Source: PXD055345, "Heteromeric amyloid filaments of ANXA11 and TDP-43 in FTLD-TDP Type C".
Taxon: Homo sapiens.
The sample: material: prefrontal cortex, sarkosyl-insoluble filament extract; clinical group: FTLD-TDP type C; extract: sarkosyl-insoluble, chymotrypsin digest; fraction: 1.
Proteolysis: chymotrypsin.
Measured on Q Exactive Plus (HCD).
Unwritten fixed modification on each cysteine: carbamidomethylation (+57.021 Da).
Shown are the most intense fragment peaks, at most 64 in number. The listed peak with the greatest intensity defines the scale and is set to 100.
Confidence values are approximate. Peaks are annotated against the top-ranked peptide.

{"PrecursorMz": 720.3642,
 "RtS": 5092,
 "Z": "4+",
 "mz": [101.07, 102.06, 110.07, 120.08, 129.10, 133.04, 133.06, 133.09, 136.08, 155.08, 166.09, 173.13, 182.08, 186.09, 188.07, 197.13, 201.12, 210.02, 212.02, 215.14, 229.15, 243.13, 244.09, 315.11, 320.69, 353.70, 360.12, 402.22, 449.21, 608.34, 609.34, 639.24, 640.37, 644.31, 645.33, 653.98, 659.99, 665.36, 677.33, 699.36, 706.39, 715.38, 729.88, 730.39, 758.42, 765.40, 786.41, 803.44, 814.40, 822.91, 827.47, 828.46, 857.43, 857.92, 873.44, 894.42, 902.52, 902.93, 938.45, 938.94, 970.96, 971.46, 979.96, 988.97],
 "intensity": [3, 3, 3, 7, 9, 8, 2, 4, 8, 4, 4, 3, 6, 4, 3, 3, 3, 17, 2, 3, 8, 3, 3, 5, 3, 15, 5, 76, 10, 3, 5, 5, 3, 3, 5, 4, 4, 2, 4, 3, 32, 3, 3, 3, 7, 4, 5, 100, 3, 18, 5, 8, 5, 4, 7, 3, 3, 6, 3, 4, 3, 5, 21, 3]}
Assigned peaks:
mz,ion
182.08,y1 +Y
609.34,y5
706.39,y6 +P
353.70,y6^2
803.44,y7 +P
402.22,y7^2
449.21,b3 +EYR
645.33,b5 +PV
758.42,b6 +I
873.44,b7 +D
608.34,b10^2 +KTL
665.36,b11^2 +N
729.88,b12^2 +E
765.40,b13^2 +A
822.91,b14^2 +D
902.93,b15^2 +C
938.45,b16^2 +A
988.97,b17^2 +T
786.41,y7-17
814.40,b14-17^2
894.42,b15-17^2
979.96,b17-18^2
102.06,a1
173.13,int(TV-28)
197.13,int(PV)
201.12,int(TV)
215.14,int(TL)
244.09,int(NE)
133.04,immonium C(cam)
136.08,immonium Y
Sequence: EYRPVIDKTLNEADCATVPPAIRSY 99%
Elemental formula: C126H200N34O41S; Calculated mass: 2877.4331 Da; Precursor mass error: -1.9 ppm; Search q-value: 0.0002; Source protein: Succinate dehydrogenase [ubiquinone] flavoprotein subunit, mitochondrial (SDHA, P31040); Position in protein: 640-664; Measured neutral mass: 2877.428 Da; Residues whose order the peaks leave open: E1-R3, P4-V5, K8-L10, A21-S24